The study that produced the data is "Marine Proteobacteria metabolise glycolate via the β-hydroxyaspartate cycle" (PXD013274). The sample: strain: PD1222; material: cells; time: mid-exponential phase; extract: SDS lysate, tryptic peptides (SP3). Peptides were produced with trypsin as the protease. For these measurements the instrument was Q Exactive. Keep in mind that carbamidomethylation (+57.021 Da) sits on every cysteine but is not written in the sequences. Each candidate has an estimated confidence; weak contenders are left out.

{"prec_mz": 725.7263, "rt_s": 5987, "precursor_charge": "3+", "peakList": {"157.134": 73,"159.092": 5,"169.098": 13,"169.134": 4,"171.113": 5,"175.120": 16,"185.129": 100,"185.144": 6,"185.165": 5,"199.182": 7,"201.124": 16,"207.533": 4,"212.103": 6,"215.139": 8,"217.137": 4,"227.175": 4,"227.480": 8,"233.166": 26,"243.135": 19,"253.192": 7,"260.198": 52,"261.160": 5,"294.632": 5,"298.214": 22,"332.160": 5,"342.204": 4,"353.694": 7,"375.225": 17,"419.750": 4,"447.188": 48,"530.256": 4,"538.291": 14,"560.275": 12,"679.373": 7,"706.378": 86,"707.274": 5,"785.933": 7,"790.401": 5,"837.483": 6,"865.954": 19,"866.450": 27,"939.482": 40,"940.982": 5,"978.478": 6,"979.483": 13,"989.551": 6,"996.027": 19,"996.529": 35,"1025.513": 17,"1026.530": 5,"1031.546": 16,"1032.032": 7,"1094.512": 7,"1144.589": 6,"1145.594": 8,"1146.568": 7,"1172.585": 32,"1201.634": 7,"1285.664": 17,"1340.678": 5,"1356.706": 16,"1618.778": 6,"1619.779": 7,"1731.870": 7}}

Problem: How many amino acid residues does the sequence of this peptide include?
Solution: The peptide is 19 residues long.

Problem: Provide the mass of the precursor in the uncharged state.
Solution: In daltons, 2174.157, from (m/z − 1.00728) × 3.

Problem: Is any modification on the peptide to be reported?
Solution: No, none.

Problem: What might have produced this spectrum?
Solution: IALFCNVRPDAVIPAYDLK (confidence 0.99)

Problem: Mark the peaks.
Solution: y2 at 260.20 | y3 at 375.23 | y4 at 538.29 | y6 at 706.38 | y6++ at 353.69 | y11 at 1201.63 | y12++ at 679.37 | y14++ at 785.93 | y15++ at 865.95 | y16++ at 939.48 | y17++ at 996.03 | y18++ at 1031.55 | b2 at 185.13 | b3 at 298.21 | b12 at 1356.71 | a2 at 157.13 | internal PA at 169.10 | internal AV at 171.11 | internal LF-CO at 233.17 | internal LF at 261.16 | internal PAY at 332.16 | internal PAYD at 447.19 | internal PAYDL at 560.28 | y15++ M+1 at 866.45 | y17++ M+1 at 996.53